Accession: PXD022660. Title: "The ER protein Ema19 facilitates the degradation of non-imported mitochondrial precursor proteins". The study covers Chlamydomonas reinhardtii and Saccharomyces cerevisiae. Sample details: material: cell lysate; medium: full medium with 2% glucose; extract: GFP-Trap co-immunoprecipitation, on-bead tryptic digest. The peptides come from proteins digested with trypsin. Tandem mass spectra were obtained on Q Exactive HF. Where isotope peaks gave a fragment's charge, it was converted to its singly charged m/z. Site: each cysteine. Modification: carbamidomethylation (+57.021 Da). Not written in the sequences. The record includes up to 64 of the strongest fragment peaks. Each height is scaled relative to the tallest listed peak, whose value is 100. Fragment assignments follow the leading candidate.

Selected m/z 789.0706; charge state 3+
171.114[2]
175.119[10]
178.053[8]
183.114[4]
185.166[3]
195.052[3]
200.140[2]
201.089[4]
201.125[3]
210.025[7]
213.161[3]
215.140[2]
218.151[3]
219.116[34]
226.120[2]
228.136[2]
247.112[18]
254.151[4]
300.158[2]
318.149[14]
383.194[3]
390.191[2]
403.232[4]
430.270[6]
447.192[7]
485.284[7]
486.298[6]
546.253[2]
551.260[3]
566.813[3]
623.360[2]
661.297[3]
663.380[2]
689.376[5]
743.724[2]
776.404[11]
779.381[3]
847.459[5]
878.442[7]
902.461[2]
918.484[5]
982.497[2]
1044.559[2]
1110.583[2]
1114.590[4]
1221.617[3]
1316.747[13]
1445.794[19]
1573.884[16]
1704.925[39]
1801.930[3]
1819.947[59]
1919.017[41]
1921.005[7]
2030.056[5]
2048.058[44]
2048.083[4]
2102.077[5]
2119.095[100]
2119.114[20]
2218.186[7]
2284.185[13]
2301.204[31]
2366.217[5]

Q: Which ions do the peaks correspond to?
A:
  171.114 int VA
  175.119 y1
  183.114 b2-64
  201.089 int AE
  215.140 int LT
  219.116 a2
  247.112 b2
  254.151 b3-64
  300.158 int VAE
  318.149 b3
  383.194 b4-64
  447.192 b4
  486.298 y4
  546.253 b5
  566.813 y10(2+)
  623.360 y11(2+)
  661.297 b6
  1044.559 y9-17
  1316.747 y12
  1445.794 y13
  1573.884 y14
  1704.925 y15
  1801.930 y16-18
  1819.947 y16
  1919.017 y17
  2030.056 y18-18
  2048.058 y18
  2102.077 y19-17
  2119.095 y19
  2218.186 y20

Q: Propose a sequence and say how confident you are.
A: M(ox)VAEVDMKEALASGQFRPLTR [0.99]